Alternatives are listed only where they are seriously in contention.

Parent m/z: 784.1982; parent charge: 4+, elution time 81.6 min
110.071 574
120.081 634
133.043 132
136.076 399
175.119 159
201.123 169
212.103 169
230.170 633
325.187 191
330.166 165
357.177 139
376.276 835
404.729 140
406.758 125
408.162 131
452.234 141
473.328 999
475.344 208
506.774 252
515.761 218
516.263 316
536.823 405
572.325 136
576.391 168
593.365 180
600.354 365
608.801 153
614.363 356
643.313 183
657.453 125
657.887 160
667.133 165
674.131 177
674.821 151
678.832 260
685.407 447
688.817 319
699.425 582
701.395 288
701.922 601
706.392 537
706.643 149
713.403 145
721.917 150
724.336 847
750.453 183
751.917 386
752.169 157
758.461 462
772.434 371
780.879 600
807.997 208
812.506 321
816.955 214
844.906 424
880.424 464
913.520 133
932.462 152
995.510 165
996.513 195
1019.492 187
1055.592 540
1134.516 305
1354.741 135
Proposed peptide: (tmt)-IK(tmt)AEPLYELVTATDFAYSSTVK(tmt) 90%
Modified residues: a TMT 6/10/11-plex tag on the N-terminus, a TMT 6/10/11-plex tag on K2 and a TMT 6/10/11-plex tag on K22
Chemical formula: C137[13C]12H236N27[15N]3O42
Precursor error: +2.2 ppm
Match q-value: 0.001
From protein: Complement component C8 beta chain (C8b, Q8BH35)
Position in protein: 464-485
Protein's organism: Mus musculus
Peak annotations:
376.276 → y(1) +K(tmt)
475.344 → y(2) +V
576.391 → y(3) +T
750.453 → y(5) +SS
913.520 → y(6) +Y
701.922 → b(8)²⁺
758.461 → b(9)²⁺ +L
807.997 → b(10)²⁺ +V
120.081 → immonium F
136.076 → immonium Y
230.170 → tag ion

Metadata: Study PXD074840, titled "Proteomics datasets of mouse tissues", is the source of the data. Organism: Mus musculus. Sample details: strain: C57BL/6N; sex: male and female mixed in TMT set. The digestion used trypsin. Fragmentation by HCD; spectra measured on Orbitrap Exploris 240.